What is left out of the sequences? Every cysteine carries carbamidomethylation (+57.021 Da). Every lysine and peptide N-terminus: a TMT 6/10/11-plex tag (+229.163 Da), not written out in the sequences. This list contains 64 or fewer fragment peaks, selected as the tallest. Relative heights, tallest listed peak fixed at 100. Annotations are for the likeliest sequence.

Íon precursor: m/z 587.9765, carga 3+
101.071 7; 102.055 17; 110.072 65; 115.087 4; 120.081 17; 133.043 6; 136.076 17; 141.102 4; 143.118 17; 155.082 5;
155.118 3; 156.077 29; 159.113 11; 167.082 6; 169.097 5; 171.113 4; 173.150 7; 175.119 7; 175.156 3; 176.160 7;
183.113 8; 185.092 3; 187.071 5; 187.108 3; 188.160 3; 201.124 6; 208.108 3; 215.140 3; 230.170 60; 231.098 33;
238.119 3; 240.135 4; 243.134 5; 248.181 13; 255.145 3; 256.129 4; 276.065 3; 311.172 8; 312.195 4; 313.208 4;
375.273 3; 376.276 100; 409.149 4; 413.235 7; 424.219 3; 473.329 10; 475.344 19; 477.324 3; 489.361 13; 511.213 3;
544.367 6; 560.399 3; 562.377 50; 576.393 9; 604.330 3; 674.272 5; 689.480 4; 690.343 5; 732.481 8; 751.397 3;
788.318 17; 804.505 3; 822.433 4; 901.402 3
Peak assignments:
- y1, 376.276
- whole tag, 230.170
- y3, 562.377
- y2, 475.344
- imm. Y, 136.076
- imm. E, 102.055
- b4, 788.318
- y5, 732.481
- b2-H3PO4, 413.235
- y3-H2O, 544.367
- b4-H3PO4, 690.343
- b3, 674.272
- b2, 511.213
- b5, 901.402
Match: S[Phospho]NYNLEGISVK, probability 80%; else SNY[Phospho]NLEGISVK, probability 15%
These differ only in where the modification sits.
Protein match: Echinoderm microtubule-associated protein-like 3 (EML3, Q32P44)
Protein positions: 207-217

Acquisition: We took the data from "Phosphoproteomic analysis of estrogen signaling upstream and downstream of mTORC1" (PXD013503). Sample: Homo sapiens. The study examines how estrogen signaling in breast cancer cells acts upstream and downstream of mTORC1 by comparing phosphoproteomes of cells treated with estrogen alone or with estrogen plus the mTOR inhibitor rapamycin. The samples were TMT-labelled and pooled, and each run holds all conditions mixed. Conditions of this sample: strain: MCF-7; material: cells; mixed conditions: estrogen; estrogen plus rapamycin. The spectra were recorded on Q Exactive.